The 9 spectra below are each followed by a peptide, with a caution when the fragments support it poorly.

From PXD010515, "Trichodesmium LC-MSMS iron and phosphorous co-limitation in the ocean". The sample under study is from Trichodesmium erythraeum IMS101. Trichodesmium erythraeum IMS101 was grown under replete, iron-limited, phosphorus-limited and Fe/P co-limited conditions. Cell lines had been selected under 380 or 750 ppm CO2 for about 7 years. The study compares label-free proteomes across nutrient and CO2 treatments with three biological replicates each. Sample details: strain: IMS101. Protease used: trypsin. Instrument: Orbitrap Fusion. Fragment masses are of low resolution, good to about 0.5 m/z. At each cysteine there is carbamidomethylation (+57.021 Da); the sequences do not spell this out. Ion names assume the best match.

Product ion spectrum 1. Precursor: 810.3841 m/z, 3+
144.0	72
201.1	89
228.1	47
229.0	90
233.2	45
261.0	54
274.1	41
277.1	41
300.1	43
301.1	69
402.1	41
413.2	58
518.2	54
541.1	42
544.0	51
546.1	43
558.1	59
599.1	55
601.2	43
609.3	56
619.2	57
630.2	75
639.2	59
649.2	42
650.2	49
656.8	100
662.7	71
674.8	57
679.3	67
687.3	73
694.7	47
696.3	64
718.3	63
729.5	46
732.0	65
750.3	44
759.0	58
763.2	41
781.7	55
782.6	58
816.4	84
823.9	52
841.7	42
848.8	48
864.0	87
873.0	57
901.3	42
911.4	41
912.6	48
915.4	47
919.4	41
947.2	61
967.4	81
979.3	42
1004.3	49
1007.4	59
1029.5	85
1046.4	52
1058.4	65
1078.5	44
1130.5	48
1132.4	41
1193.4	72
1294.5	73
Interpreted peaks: 301.1 = y3; 601.2 = b5; 630.2 = y6; 915.4 = y17^2+; 979.3 = y18^2+; 1004.3 = b9; 1007.4 = y9; 1029.5 = y19^2+; 1078.5 = y10
Peptide matches:
1) KPM[Oxidation]VEAAM[Oxidation]NSMEAYLTTIDPGK (65%)
2) KPM[Oxidation]VEAAMNSM[Oxidation]EAYLTTIDPGK (10%)
3) KPMVEAAM[Oxidation]NSM[Oxidation]EAYLTTIDPGK (10%)
Localization is not certain.

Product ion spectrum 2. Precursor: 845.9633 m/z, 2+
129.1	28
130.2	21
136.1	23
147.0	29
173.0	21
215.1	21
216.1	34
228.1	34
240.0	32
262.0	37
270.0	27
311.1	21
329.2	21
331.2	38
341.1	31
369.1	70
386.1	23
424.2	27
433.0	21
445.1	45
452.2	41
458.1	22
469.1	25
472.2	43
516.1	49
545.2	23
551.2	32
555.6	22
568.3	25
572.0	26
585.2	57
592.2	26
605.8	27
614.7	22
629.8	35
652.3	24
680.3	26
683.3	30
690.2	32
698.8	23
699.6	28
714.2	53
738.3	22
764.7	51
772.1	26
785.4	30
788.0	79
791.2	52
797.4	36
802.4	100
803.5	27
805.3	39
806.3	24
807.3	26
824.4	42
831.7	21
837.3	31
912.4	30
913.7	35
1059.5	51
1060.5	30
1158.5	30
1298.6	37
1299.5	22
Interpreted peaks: 129.1 = y1-18; 147.0 = y1; 216.1 = b2; 311.1 = b3-18; 329.2 = b3; 331.2 = y3; 369.1 = b4-17; 386.1 = b4; 445.1 = y4; 516.1 = b5-17; 592.2 = y5; 738.3 = y13^2+; 802.4 = y7; 803.5 = y7 isotope; 837.3 = parent-18^2+; 912.4 = y8-18; 1059.5 = y9; 1060.5 = y9 isotope; 1158.5 = y10
Peptide matches:
1) QSLGM[Oxidation]VEKPIFNLAK (99%)
Cleavages seen: 10 of 14; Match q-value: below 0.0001

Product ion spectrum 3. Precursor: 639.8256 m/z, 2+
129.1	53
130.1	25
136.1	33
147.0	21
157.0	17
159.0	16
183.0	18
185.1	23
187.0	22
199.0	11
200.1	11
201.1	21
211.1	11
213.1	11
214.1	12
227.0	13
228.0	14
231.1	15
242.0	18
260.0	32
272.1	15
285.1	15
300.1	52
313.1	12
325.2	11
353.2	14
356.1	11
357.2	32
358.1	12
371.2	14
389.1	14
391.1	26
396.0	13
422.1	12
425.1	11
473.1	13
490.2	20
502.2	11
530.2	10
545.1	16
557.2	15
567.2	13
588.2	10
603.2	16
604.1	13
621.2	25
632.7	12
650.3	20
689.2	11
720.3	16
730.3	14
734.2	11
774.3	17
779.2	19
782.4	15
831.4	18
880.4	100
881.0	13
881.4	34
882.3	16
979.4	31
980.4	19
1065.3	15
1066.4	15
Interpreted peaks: 129.1 = y1-18; 147.0 = y1; 159.0 = a2; 187.0 = b2; 260.0 = y2; 272.1 = a3; 300.1 = b3; 371.2 = a4; 391.1 = y3; 490.2 = y8^2+; 502.2 = y4-17; 650.3 = y5; 779.2 = y6; 880.4 = y7; 979.4 = y8; 980.4 = y8 isotope
Peptide matches:
1) ADLVTEMQMIK (99%)
Cleavages seen: 8 of 10; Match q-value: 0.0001

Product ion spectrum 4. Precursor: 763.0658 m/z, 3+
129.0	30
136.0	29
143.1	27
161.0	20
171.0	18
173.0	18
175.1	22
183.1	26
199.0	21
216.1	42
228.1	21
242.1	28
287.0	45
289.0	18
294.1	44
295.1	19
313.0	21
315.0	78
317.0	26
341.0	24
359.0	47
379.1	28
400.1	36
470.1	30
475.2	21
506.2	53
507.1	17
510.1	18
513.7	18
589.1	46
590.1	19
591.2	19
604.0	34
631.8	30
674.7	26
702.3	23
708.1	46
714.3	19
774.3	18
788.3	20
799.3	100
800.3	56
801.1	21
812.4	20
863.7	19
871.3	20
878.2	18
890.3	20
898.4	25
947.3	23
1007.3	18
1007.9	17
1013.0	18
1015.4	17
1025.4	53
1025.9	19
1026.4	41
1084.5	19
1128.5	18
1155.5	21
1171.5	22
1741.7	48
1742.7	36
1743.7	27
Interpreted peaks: 129.0 = y1-18; 136.0 = Imm-Y; 199.0 = b2-17; 216.1 = b2; 294.1 = y2; 379.1 = b3; 475.2 = b4-17; 506.2 = y4; 507.1 = y4 isotope; 702.3 = b13^2+ or b6-17; 890.3 = b8; 898.4 = y16^2+; 1084.5 = y9; 1155.5 = y10
Peptide matches:
1) TNYININGNQASLHIKPDFK (90%)
Cleavages seen: 8 of 19; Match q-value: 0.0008

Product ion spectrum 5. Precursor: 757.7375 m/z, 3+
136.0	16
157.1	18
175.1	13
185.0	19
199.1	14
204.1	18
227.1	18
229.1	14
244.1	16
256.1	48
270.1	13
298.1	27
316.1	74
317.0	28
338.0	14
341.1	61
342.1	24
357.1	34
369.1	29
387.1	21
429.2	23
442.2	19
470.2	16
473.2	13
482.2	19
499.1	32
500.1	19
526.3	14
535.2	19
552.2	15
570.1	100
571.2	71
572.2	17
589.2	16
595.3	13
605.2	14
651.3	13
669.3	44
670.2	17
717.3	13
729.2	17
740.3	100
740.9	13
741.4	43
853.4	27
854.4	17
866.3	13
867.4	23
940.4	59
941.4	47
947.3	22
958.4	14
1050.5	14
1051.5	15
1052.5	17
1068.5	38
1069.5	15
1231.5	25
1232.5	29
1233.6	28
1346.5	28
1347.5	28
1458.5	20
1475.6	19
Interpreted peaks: 136.0 = Imm-Y; 175.1 = a2; 185.0 = b2-18; 204.1 = y2; 298.1 = b3-18; 316.1 = b3; 341.1 = y3; 357.1 = y11^3+; 429.2 = b4; 442.2 = y4; 482.2 = b5-18 or y5-17; 499.1 = y5; 535.2 = y11^2+; 552.2 = y6-18; 570.1 = y6; 651.3 = y7-18; 669.3 = y7; 670.2 = y7 isotope; 740.3 = y8; 853.4 = y9; 854.4 = y9 isotope; 940.4 = y10; 1050.5 = y11-18; 1051.5 = y11-17; 1068.5 = y11; 1069.5 = y11 isotope; 1231.5 = y12; 1346.5 = y13; 1347.5 = y13 isotope
Peptide matches:
1) SDLLAALIQDYQSIAVAGTHGK (99%)
Cleavages seen: 14 of 21; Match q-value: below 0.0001

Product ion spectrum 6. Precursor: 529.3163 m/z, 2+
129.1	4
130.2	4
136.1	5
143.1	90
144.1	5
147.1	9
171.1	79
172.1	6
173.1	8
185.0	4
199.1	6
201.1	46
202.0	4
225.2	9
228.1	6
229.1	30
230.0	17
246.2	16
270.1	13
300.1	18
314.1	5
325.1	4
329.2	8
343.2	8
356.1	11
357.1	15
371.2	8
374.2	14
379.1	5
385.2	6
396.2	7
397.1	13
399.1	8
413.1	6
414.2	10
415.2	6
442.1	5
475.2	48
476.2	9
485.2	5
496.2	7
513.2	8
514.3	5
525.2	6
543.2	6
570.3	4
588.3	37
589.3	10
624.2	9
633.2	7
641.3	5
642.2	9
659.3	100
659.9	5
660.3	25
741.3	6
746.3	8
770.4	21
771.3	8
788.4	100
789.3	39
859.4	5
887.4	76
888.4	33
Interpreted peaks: 129.1 = y1-18; 143.1 = a2; 147.1 = y1; 171.1 = b2; 228.1 = y2-18; 229.1 = y2-17; 246.2 = y2; 270.1 = b3; 356.1 = y3-18; 357.1 = y3-17; 371.2 = a4; 374.2 = y3; 399.1 = b4; 475.2 = y4; 476.2 = y4 isotope; 570.3 = y5-18; 588.3 = y5; 589.3 = y5 isotope; 641.3 = y6-18; 642.2 = y6-17; 659.3 = y6; 770.4 = y7-18; 788.4 = y7; 789.3 = y7 isotope; 887.4 = y8; 888.4 = y8 isotope
Peptide matches:
1) AVVEALTQVK (99%)
Cleavages seen: 8 of 9; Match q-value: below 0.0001

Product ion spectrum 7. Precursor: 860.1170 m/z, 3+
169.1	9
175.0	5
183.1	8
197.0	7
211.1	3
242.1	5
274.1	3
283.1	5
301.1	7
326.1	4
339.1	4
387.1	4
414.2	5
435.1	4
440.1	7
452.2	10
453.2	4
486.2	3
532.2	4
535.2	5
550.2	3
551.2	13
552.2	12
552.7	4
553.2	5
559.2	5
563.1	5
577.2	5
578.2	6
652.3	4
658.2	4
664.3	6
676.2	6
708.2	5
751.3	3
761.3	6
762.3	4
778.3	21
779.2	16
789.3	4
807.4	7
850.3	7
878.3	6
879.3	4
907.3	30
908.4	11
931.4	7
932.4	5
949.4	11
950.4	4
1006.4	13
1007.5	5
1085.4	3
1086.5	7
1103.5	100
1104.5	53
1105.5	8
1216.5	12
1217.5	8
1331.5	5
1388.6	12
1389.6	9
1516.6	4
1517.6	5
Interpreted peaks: 175.0 = y1; 435.1 = y3-17; 452.2 = y3; 453.2 = y3 isotope; 535.2 = a5; 551.2 = y4; 563.1 = b5; 664.3 = y5; 676.2 = b6; 761.3 = y6-17; 762.3 = y6-17 isotope; 778.3 = y6; 789.3 = b7-18; 807.4 = b7; 878.3 = b8; 879.3 = b8 isotope; 907.3 = y7; 908.4 = y7 isotope; 931.4 = b9-18; 949.4 = b9; 950.4 = b9 isotope; 1006.4 = y8; 1007.5 = y8 isotope; 1086.5 = y9-17; 1103.5 = y9; 1104.5 = y9 isotope; 1216.5 = y10; 1217.5 = y10 isotope; 1331.5 = y11; 1388.6 = y12; 1389.6 = y12 isotope; 1516.6 = y13; 1517.6 = y13 isotope
Peptide matches:
1) VATQYLMAAIQGDLPVENLVNYR (99%)
Cleavages seen: 17 of 22; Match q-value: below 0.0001

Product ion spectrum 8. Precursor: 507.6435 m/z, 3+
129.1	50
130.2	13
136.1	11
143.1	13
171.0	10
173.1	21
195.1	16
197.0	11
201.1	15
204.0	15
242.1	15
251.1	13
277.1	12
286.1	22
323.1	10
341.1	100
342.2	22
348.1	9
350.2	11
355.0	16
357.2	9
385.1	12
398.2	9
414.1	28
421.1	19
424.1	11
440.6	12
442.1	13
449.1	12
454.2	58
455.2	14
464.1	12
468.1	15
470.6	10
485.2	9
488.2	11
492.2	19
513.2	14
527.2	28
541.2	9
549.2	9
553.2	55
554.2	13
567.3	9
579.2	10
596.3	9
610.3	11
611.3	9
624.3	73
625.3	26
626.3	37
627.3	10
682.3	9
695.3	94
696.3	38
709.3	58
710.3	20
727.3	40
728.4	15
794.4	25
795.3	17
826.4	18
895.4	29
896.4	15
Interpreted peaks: 129.1 = y1-18; 171.0 = y3^2+; 204.0 = y2; 242.1 = b2; 323.1 = y3-18; 341.1 = y3; 348.1 = y7^2+; 398.2 = y8^2+; 414.1 = b4; 449.1 = b9^2+; 454.2 = y4; 455.2 = y4 isotope; 485.2 = b10^2+; 527.2 = b5; 553.2 = y5; 624.3 = y6; 625.3 = y6 isotope; 626.3 = b6; 627.3 = b6 isotope; 695.3 = y7; 696.3 = y7 isotope; 709.3 = b7-18; 710.3 = b7-18 isotope; 727.3 = b7; 728.4 = b7 isotope; 794.4 = y8; 826.4 = b8; 895.4 = y9; 896.4 = y9 isotope
Peptide matches:
1) IKGDLVTVAAVIHGK (99%)
Cleavages seen: 11 of 14; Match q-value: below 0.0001

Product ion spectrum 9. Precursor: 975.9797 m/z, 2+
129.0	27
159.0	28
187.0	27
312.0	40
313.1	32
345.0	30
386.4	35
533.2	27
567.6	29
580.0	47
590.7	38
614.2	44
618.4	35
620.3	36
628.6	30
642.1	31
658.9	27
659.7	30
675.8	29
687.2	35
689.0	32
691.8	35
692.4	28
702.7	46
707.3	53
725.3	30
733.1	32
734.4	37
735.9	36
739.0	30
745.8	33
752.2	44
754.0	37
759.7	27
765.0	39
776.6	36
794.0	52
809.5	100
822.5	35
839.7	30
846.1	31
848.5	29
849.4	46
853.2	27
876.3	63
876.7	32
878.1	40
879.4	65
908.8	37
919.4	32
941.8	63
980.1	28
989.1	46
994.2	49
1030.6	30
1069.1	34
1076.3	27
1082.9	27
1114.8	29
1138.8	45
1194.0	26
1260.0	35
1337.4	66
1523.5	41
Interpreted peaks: 129.0 = y1-18; 614.2 = b7; 759.7 = b15^2+; 879.4 = y8; 919.4 = y18^2+; 1337.4 = y12; 1523.5 = y14
Peptide matches:
1) LGVSADALTDEKDTTDTAK (90%)
Cleavages seen: 5 of 18; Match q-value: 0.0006